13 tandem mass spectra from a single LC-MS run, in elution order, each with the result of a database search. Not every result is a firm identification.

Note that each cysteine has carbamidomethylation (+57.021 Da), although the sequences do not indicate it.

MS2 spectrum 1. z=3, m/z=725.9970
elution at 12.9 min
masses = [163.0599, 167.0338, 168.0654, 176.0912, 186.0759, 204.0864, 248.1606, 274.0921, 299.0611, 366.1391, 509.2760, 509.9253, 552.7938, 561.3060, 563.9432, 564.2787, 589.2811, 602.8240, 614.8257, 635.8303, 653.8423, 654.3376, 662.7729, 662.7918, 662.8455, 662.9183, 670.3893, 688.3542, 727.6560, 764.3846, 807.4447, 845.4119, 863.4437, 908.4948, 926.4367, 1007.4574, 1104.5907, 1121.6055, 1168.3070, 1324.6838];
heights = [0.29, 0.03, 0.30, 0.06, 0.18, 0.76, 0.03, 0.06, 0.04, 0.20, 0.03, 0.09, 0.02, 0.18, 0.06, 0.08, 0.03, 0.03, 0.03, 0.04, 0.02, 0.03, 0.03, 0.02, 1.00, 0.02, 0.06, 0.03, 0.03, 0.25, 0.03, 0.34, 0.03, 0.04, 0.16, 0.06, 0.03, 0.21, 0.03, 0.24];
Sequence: NVTHHVSVTK with an N-glycan of about 1054 Da, composition not settled
Match confidence: high
Other contenders: n/a
Matched peaks: {"HexNAc-2H2O oxonium": 168.0654, "HexNAc-H2O oxonium": 186.0759, "HexNAc oxonium": 204.0864, "y(2)": 248.1606, "HexHexNAc oxonium": 366.1391, "Y2^3": 509.9253, "Y0^2": 561.3060, "Y3^3": 563.9432, "Y3^3 M+1": 564.2787, "b(5)": 589.2811, "Y1^2": 662.8455, "y(6)": 670.3893, "b(6)": 688.3542, "Y2^2": 764.3846, "y(7)": 807.4447, "Y3^2": 845.4119, "y(8)": 908.4948, "Y4^2": 926.4367, "Y5^2": 1007.4574, "Y0": 1121.6055, "Y1": 1324.6838}

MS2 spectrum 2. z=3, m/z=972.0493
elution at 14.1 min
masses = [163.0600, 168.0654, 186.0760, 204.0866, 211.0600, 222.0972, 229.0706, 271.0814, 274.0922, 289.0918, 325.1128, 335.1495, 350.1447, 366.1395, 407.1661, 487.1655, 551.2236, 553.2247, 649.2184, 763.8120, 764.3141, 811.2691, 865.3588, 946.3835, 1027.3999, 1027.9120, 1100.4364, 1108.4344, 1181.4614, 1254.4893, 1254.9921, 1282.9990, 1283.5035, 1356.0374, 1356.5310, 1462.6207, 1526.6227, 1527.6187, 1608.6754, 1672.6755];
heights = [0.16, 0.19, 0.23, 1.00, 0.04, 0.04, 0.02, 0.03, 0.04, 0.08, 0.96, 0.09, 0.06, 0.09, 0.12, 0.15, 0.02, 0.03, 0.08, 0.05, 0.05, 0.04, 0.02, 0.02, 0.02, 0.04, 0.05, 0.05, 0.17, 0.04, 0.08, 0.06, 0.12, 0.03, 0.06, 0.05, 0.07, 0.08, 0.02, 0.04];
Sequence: SNSSM(ox)HITDCR plus an N-glycan near 1591 Da; its composition is open
Match confidence: high
Other contenders: n/a
Matched peaks: {"HexNAc-2H2O oxonium": 168.0654, "HexNAc-H2O oxonium": 186.0760, "HexNAc oxonium": 204.0866, "y(2)": 335.1495, "HexHexNAc oxonium": 366.1395, "y(4)": 551.2236, "y(9)-17^2": 553.2247, "Y1^2": 763.8120, "Y1^2 M+1": 764.3141, "Y2^2": 865.3588, "Y3^2": 946.3835, "Y4^2": 1027.3999, "Y5^2": 1108.4344, "Y1": 1526.6227, "Y1 M+1": 1527.6187, "Y1+Fuc": 1672.6755}

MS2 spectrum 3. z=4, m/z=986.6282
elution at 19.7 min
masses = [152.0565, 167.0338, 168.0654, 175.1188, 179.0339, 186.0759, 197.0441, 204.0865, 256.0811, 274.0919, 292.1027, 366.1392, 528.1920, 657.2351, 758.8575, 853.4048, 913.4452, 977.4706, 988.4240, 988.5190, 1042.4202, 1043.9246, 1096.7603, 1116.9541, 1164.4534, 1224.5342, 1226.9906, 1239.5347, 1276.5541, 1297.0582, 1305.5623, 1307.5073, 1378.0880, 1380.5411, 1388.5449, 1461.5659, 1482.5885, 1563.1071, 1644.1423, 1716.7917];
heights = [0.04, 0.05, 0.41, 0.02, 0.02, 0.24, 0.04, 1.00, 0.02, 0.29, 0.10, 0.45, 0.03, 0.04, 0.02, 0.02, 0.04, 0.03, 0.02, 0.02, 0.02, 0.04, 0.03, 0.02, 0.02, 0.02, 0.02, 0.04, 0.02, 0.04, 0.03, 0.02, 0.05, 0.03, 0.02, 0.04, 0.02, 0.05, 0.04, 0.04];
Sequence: GPN(HexNAc4Hex5Fuc1NeuAc1)CSEPECPGNCHLR
Match confidence: high
Other contenders: n/a
Residues whose order the peaks leave open: G1-E6, P7-C9, P10-L15
Matched peaks: {"HexNAc-2H2O oxonium": 168.0654, "y(1)": 175.1188, "HexNAc-H2O oxonium": 186.0759, "HexNAc oxonium": 204.0865, "NeuAc-H2O oxonium": 274.0919, "NeuAc oxonium": 292.1027, "HexHexNAc oxonium": 366.1392, "Hex2HexNAc oxonium": 528.1920, "HexHexNAcNeuAc oxonium": 657.2351, "y(7)": 853.4048, "Y1^2": 1043.9246, "Y1+Fuc^2": 1116.9541, "y(10)": 1239.5347, "Y4^2": 1307.5073, "Y5^2": 1388.5449}

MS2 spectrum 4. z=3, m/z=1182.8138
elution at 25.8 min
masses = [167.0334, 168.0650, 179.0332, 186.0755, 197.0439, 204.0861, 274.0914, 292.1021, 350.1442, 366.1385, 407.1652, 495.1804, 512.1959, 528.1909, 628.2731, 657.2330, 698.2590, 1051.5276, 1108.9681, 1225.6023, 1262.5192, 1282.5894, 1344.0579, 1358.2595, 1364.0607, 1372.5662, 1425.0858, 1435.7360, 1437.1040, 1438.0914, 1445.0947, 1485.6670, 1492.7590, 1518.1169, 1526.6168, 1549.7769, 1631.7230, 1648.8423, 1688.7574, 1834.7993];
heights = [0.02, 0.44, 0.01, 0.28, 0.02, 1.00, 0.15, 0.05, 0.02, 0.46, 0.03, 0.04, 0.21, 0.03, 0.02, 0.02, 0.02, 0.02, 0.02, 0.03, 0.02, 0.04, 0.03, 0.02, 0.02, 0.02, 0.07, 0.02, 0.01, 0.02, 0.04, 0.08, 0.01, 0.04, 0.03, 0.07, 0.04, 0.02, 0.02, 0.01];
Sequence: CAPVN(HexNAc5Hex5Fuc1NeuAc1)ISCYAK at M+1
Match confidence: high
Other contenders: n/a
Residues whose order the peaks leave open: C1-A2, P3-I6, S7-K11
Matched peaks: {"HexNAc-2H2O oxonium": 168.0650, "HexNAc-H2O oxonium": 186.0755, "HexNAc oxonium": 204.0861, "NeuAc-H2O oxonium": 274.0914, "NeuAc oxonium": 292.1021, "HexHexNAc oxonium": 366.1385, "HexHexNAcFuc oxonium": 512.1959, "Hex2HexNAc oxonium": 528.1909, "y(5)": 628.2731, "HexHexNAcNeuAc oxonium": 657.2330, "y(9)": 1051.5276, "Y0": 1282.5894, "Y1": 1485.6670, "Y1+Fuc": 1631.7230, "Y2": 1688.7574, "Y2+Fuc": 1834.7993}

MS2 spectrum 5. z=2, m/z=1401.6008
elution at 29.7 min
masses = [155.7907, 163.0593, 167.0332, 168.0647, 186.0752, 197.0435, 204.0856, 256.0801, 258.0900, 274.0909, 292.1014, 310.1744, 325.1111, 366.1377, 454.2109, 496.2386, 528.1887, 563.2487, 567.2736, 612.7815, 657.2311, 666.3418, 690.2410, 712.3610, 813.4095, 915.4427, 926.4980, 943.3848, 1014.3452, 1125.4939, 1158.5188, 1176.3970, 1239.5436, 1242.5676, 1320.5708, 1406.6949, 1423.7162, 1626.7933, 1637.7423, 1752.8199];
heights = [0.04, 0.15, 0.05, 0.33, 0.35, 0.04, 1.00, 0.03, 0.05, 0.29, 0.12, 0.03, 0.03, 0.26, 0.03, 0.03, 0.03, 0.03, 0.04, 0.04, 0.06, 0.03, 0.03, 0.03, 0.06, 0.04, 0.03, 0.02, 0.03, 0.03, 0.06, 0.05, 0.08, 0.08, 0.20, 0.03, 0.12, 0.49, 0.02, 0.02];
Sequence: AGPNGTLFVADAYK plus an N-glycan near 1378 Da; its composition is open
Match confidence: high
Other contenders: n/a
Matched peaks: {"HexNAc-2H2O oxonium": 168.0647, "HexNAc-H2O oxonium": 186.0752, "HexNAc oxonium": 204.0856, "y(2)": 310.1744, "HexHexNAc oxonium": 366.1377, "y(4)": 496.2386, "Hex2HexNAc oxonium": 528.1887, "y(5)": 567.2736, "y(6)": 666.3418, "Y0^2": 712.3610, "y(7)": 813.4095, "Y2^2": 915.4427, "y(8)": 926.4980, "Y5^2": 1158.5188, "Y0": 1423.7162, "Y1": 1626.7933}

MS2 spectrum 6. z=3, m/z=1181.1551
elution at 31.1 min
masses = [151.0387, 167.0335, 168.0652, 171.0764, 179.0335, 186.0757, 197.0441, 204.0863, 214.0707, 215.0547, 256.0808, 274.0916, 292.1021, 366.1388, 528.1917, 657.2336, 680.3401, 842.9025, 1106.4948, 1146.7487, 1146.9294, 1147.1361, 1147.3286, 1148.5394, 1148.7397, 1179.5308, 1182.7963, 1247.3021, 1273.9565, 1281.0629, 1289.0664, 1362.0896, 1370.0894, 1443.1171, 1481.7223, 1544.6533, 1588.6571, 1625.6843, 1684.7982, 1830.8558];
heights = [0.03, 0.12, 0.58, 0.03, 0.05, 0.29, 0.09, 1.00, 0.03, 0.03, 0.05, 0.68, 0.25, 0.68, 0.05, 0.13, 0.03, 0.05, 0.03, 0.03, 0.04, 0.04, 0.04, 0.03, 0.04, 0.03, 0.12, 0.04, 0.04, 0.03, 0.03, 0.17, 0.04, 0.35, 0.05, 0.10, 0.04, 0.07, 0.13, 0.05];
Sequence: no peptide assigned

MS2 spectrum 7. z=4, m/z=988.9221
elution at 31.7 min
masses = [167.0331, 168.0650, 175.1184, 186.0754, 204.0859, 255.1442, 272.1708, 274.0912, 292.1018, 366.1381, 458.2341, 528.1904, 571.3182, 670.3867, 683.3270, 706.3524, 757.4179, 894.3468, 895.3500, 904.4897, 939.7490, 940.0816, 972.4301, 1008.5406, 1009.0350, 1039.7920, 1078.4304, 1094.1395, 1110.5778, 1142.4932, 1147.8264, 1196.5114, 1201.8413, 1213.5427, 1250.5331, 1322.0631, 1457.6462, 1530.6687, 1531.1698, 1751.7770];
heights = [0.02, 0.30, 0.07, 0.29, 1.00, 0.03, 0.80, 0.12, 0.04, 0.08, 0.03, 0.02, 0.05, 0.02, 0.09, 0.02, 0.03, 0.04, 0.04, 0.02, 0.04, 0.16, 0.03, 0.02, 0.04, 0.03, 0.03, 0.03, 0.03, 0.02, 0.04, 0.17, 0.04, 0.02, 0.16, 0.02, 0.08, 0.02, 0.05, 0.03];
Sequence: HNNDTQHIWESDSNEFSVIADPR, glycosylated (about 1241 Da of glycan, composition uncertain)
Match confidence: high
Other contenders: n/a
Matched peaks: {"HexNAc-2H2O oxonium": 168.0650, "y(1)": 175.1184, "HexNAc-H2O oxonium": 186.0754, "HexNAc oxonium": 204.0859, "y(2)-17": 255.1442, "y(2)": 272.1708, "HexHexNAc oxonium": 366.1381, "y(4)": 458.2341, "Hex2HexNAc oxonium": 528.1904, "y(5)": 571.3182, "y(6)": 670.3867, "y(7)": 757.4179, "y(8)": 904.4897, "Y2^3": 1039.7920, "Y4^3": 1147.8264, "Y5^3": 1201.8413, "Y1^2": 1457.6462, "Y1+Fuc^2": 1530.6687, "Y1+Fuc^2 M+1": 1531.1698, "y(15)": 1751.7770}

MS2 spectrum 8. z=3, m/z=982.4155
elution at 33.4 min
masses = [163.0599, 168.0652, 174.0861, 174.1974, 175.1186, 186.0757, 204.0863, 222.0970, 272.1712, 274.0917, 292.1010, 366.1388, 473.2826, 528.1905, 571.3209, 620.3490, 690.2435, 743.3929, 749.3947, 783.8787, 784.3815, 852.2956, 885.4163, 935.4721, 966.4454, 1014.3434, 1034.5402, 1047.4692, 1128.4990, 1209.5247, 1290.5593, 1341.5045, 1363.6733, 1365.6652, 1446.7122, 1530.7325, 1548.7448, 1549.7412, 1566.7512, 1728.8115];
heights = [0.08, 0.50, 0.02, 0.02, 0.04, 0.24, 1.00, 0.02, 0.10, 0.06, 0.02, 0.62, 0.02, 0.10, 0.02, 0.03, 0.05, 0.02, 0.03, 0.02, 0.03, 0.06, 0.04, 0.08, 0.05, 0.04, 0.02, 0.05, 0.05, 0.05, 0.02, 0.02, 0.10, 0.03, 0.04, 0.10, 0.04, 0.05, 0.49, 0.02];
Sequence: NNTVWEFANIR, glycosylated (about 1582 Da of glycan, composition uncertain)
Match confidence: high
Other contenders: n/a
Matched peaks: {"HexNAc-2H2O oxonium": 168.0652, "y(1)": 175.1186, "HexNAc-H2O oxonium": 186.0757, "HexNAc oxonium": 204.0863, "HexHexNAc oxonium": 366.1388, "y(4)": 473.2826, "Hex2HexNAc oxonium": 528.1905, "y(5)": 620.3490, "y(6)": 749.3947, "Y1^2": 783.8787, "Y1^2 M+1": 784.3815, "Y2^2": 885.4163, "y(7)": 935.4721, "Y3^2": 966.4454, "y(8)": 1034.5402, "Y4^2": 1047.4692, "Y5^2": 1128.4990, "Y0": 1363.6733, "Y1": 1566.7512}

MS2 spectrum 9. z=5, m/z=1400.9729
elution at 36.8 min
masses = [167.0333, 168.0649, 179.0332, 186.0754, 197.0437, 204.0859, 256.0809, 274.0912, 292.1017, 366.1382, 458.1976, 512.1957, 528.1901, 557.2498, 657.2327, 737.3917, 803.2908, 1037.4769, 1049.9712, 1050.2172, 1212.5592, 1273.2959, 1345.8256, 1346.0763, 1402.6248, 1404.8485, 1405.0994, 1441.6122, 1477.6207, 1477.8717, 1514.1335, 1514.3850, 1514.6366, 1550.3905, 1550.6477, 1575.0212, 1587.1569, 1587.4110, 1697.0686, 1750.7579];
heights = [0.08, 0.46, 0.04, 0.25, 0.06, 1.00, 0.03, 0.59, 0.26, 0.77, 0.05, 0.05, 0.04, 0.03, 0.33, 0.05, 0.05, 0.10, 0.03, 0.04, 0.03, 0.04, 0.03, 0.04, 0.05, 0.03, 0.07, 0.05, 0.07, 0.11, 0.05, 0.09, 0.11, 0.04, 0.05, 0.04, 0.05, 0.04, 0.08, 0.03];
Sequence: no peptide assigned

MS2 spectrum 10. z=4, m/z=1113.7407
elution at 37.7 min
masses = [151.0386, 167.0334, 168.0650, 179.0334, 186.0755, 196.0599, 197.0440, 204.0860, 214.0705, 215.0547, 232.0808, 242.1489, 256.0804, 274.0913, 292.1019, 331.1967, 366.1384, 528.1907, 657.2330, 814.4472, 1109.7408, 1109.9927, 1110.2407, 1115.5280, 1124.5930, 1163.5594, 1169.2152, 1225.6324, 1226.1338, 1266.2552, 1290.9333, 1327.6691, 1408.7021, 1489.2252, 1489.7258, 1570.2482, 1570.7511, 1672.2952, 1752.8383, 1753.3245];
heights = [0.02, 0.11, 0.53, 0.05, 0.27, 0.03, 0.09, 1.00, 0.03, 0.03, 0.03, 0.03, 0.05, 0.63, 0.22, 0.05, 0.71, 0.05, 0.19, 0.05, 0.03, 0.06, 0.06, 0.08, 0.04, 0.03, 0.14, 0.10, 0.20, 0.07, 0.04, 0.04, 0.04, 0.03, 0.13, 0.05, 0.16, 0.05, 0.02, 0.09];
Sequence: no peptide assigned

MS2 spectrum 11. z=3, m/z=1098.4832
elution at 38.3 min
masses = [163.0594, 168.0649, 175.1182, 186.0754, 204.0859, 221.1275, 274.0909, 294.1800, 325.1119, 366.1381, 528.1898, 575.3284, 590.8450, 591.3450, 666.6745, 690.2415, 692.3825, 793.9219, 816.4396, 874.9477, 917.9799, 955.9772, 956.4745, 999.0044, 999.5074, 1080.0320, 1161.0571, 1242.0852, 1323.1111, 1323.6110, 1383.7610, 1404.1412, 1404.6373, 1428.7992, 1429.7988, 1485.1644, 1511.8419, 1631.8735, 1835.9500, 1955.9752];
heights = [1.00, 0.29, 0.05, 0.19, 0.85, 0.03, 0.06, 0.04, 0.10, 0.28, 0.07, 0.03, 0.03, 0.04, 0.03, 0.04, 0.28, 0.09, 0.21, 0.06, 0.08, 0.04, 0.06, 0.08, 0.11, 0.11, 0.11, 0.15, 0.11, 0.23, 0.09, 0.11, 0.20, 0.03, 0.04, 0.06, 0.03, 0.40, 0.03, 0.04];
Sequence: FTPPVVNVTWLR carrying about 1865 Da of N-glycan of unsettled composition
Match confidence: high
Other contenders: n/a
Matched peaks: {"HexNAc-2H2O oxonium": 168.0649, "y(1)": 175.1182, "HexNAc-H2O oxonium": 186.0754, "HexNAc oxonium": 204.0859, "a(2)": 221.1275, "int PPV": 294.1800, "HexHexNAc oxonium": 366.1381, "Hex2HexNAc oxonium": 528.1898, "y(4)": 575.3284, "y(10)^2": 590.8450, "y(10)^2 M+1": 591.3450, "Y1^2": 816.4396, "Y2^2": 917.9799, "Y3^2": 999.0044, "Y3^2 M+1": 999.5074, "Y4^2": 1080.0320, "Y5^2": 1161.0571, "Y0": 1428.7992, "Y0 M+1": 1429.7988, "Y1": 1631.8735}

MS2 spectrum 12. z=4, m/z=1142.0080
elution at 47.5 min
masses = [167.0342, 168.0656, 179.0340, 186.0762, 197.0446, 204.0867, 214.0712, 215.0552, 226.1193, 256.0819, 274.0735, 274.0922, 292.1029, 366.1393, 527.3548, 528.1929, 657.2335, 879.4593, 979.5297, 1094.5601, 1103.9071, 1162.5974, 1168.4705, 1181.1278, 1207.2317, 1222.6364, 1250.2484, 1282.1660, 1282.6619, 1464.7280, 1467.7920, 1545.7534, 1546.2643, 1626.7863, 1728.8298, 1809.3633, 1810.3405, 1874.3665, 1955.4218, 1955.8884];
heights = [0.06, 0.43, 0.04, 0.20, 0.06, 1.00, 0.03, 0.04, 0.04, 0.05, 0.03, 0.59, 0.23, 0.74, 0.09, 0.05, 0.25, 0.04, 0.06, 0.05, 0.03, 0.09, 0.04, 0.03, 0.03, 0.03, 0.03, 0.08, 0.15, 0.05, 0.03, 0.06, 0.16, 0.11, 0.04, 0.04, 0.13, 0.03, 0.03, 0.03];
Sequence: no peptide assigned

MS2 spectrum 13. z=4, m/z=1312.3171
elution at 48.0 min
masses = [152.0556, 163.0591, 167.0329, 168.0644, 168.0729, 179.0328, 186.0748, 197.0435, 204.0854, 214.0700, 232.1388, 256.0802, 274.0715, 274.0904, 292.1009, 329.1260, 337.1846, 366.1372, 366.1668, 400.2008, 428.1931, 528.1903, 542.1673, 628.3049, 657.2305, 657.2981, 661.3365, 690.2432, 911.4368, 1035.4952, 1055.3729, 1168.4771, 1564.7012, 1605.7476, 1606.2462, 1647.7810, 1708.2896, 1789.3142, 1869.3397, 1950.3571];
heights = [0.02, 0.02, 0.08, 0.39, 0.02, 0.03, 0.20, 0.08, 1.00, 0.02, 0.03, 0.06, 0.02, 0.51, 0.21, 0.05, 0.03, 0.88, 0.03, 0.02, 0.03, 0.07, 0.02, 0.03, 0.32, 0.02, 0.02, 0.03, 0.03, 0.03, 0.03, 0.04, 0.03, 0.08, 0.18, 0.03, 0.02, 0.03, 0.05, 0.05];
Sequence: SIPACVPWSPYLFQPNDTCIVSGWGR with an N-glycan of about 2239 Da, composition not settled
Match confidence: high
Other contenders: n/a
Matched peaks: {"HexNAc-2H2O oxonium": 168.0644, "HexNAc-H2O oxonium": 186.0748, "HexNAc oxonium": 204.0854, "y(2)": 232.1388, "int PAC": 329.1260, "HexHexNAc oxonium": 366.1372, "int PACV": 428.1931, "Hex2HexNAc oxonium": 528.1903, "b(6)": 628.3049, "y(6)": 661.3365, "b(8)": 911.4368, "y(9)": 1035.4952, "Y1^2": 1605.7476, "Y1^2 M+1": 1606.2462, "Y4^2": 1869.3397, "Y5^2": 1950.3571}

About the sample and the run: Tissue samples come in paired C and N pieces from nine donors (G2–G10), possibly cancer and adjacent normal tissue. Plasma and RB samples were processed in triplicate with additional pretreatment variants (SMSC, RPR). Digestion protease: trypsin. Ions fragmented via HCD.